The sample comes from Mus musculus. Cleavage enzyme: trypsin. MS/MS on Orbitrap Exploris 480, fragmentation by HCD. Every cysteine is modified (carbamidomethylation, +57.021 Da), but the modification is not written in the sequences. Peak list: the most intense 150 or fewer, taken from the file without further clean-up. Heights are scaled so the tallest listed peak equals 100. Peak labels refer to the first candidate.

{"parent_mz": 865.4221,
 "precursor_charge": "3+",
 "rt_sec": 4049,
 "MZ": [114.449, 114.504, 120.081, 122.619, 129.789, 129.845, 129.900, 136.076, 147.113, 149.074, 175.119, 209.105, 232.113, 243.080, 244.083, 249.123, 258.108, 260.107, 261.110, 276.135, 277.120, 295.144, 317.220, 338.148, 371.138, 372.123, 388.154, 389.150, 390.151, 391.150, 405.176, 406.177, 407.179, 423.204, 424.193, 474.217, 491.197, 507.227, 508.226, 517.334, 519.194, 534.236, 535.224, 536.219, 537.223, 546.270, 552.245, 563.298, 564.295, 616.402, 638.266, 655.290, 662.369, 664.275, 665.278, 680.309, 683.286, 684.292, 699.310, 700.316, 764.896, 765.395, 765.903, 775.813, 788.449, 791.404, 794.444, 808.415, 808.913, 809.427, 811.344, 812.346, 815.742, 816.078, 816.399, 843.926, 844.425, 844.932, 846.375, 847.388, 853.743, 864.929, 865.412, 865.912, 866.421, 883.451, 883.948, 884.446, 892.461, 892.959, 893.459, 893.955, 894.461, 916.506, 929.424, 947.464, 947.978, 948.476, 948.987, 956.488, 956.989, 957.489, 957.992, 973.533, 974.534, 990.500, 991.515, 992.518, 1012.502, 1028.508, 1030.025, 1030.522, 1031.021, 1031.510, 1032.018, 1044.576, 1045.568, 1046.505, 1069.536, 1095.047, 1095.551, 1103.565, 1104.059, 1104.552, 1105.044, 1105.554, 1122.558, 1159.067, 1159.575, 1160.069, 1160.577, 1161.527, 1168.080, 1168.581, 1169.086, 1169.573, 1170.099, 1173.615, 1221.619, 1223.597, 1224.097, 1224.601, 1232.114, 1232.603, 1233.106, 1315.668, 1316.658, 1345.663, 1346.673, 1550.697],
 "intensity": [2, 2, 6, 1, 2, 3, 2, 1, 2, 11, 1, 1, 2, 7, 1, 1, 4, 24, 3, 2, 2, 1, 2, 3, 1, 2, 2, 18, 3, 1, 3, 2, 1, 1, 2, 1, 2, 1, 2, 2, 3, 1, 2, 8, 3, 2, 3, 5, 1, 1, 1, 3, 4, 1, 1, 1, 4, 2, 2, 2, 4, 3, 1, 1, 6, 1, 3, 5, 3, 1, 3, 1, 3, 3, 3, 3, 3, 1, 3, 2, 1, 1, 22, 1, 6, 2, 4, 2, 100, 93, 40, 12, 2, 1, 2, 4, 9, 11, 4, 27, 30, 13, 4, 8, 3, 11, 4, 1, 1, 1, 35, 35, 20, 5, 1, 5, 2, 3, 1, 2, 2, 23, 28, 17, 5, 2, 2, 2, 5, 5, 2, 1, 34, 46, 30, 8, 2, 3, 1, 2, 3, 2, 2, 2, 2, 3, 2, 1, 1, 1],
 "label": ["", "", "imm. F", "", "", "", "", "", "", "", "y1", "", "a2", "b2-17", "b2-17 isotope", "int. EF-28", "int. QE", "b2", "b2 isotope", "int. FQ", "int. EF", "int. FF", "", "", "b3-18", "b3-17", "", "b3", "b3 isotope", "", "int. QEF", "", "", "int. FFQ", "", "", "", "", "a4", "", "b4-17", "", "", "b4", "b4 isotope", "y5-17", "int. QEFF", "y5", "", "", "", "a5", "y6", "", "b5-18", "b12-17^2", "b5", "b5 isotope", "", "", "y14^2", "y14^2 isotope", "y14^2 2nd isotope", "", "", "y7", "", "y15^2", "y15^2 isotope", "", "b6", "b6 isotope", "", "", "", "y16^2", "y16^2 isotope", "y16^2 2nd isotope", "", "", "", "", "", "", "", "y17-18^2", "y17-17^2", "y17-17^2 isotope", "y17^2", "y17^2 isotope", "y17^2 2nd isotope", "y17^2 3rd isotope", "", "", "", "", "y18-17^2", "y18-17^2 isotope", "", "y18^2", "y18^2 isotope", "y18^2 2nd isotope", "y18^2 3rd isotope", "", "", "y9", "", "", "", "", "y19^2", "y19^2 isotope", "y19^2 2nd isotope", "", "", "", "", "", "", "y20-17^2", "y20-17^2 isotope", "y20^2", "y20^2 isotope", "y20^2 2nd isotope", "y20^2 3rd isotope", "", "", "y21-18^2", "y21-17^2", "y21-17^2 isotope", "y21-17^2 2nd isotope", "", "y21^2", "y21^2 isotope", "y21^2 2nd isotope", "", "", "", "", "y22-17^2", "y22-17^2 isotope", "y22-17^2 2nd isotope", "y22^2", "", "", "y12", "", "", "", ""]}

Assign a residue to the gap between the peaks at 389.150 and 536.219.
They sit 147.069 apart, and that matches phenylalanine (F) (residue mass 147.068).

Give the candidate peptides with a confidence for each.
1. MQEFFQPASGRPLDAQEVPFGSR 0.99
Further peaks fit a co-eluting peptide: AHEPTYFTVDCTEAGQGDVSIGIK, charge 3, m/z 865.74; its peaks: 147.11 = y1 | 209.11 = b2 | 317.22 = y3 | 338.15 = b3 | 517.33 = y5 | 616.40 = y6 | 699.31 = b6 | 788.45 = y8 | 846.38 = b7 | 916.51 = y9 | 973.53 = y10 | 1044.58 = y11 | 1161.53 = b10 | 1173.62 = y12